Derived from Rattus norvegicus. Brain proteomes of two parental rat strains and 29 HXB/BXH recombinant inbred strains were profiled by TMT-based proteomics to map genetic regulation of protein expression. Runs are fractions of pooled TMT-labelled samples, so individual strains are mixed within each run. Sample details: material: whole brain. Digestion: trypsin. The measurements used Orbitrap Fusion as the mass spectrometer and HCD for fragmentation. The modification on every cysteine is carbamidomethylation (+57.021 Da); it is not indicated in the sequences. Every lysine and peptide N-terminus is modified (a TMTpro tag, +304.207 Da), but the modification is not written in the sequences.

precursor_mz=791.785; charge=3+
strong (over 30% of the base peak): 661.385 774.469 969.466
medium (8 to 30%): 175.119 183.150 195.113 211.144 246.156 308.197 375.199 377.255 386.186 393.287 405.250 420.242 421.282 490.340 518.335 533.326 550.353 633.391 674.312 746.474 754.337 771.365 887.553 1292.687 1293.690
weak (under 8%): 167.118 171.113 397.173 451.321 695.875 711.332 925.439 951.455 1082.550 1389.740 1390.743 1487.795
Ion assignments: 175.119 y1+ +R, 246.156 y2+ +A, 375.199 y3+ +E, 674.312 y6+ +PSD, 771.365 y7+ +P, 386.186 y7++, 969.466 y9+ +PT, 1082.550 y10+ +I, 1292.687 y12+ +PL, 1389.740 y13+ +P, 420.242 b1+ +D, 533.326 b2+ +L, 661.385 b3+ +Q, 774.469 b4+ +I, 887.553 b5+ +L, 754.337 y7-NH3+, 951.455 y9-H2O+, 633.391 a3+, 746.474 a4+, 167.118 int. PP-CO, 183.150 int. LP-CO, 195.113 int. PP, 211.144 int. LP, 308.197 int. LPP, 397.173 int. PPSD, 405.250 int. LPPP, 421.282 int. ILPP, 518.335 int. PPPLI, 1293.690 y12+ 13C, 1390.743 y13+ 13C
Rank 1: DLQILPPPLIPTPPSDEAR, probability 0.99
Theoretical neutral mass: 2372.3276 Da
Share of listed intensity explained: 88%
Bonds covered: 14 of 18
From protein: Sorting nexin-15 (Snx15, Q4V896)
Protein positions: 138-156